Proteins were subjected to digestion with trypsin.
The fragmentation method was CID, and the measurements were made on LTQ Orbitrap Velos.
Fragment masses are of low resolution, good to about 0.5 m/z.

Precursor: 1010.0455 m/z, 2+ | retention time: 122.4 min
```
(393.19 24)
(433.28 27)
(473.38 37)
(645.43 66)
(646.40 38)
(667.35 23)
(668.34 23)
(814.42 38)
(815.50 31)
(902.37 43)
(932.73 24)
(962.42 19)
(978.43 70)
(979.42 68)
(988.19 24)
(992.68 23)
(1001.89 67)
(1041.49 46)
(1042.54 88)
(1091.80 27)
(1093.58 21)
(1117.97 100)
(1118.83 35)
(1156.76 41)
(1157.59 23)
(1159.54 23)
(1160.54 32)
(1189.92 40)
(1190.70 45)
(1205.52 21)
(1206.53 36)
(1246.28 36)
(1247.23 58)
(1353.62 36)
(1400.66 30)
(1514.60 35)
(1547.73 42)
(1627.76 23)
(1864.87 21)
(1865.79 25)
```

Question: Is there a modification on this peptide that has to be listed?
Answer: Yes, the peptide is modified: a TMT 6/10/11-plex tag on the N-terminus and a TMT 6/10/11-plex tag on K13.

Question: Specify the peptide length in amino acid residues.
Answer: It has 13 residues.

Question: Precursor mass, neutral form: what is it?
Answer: Multiplying (m/z − 1.00728) by 2 gives a neutral mass of 2018.076 Da.

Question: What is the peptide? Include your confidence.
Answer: (+229.16)-YLNGWDNIFSFGK(+229.16) 0.99

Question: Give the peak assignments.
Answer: 393.19 b1 | 433.28 y2 | 667.35 y4 | 814.42 y5 | 978.43 b6 | 1001.89 precursor-NH3++ | 1041.49 y7 | 1156.76 y8 | 1157.59 y8 isotope | 1205.52 b8

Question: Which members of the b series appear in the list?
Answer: b1, b6 and b8.

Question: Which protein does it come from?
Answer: Sterol 26-hydroxylase, mitochondrial (Cyp27a1, Q9DBG1), residues 273 to 285.